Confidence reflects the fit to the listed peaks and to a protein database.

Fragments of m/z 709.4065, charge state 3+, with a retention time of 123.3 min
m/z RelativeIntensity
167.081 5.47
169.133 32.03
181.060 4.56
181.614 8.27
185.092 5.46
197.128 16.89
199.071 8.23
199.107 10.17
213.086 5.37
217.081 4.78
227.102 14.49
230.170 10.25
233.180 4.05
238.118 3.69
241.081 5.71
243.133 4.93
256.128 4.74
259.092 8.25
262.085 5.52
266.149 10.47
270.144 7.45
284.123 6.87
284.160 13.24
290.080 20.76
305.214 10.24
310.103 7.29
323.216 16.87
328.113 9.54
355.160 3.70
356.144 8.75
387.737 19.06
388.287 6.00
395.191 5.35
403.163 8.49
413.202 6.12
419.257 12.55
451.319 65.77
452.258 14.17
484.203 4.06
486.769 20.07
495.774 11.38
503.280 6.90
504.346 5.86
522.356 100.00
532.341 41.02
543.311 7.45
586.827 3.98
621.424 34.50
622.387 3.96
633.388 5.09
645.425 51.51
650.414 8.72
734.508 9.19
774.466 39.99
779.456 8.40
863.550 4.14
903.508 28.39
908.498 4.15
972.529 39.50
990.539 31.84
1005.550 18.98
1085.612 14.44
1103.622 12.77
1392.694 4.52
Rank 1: [+304.2071]-NILEESLC[+57.0215]ELVAK[+304.2071] 0.99
PTMs: a TMTpro tag on the N-terminus, carbamidomethylation on C8 and a TMTpro tag on K13
Elemental formula: C81[13C]14H162N18[15N]4O29S
Calculated mass: 2125.1950 Da
Bonds covered: 12 of 12
Protein match: DNA-dependent protein kinase catalytic subunit (PRKDC, P78527)
Position in protein: 2335-2347
Species: Homo sapiens
Measured neutral mass: 2125.198 Da
Order taken from the database: none
Labelled peaks:
ion	m/z
y2	522.356
y1	451.319
b3	645.425
b2	532.341
b4	774.466
b6-H2O	972.529
y3	621.424
b6	990.539
b5	903.508
int(C[+57.0215]E)	290.080
b7-H2O	1085.612
b7	1103.622
b1	419.257
intact tag	305.214
y4	734.508
int(LC[+57.0215]E)	403.163
int(EE)	259.092
int(ES-H2O)	199.071
a2	504.346
int(EE-H2O)	241.081
int(C[+57.0215]E-CO)	262.085
int(LE)	243.133
int(ES)	217.081
b9	1392.694
y5	863.550

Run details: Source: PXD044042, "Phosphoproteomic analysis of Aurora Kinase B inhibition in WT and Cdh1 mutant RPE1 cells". The sample analysed here came from Homo sapiens. Sample details: strain: RPE1; material: cells; tmt mix: wild type and Cdh1 mutant, barasertib and untreated. Protease used: trypsin. The measurements used Orbitrap Eclipse as the mass spectrometer and HCD for fragmentation.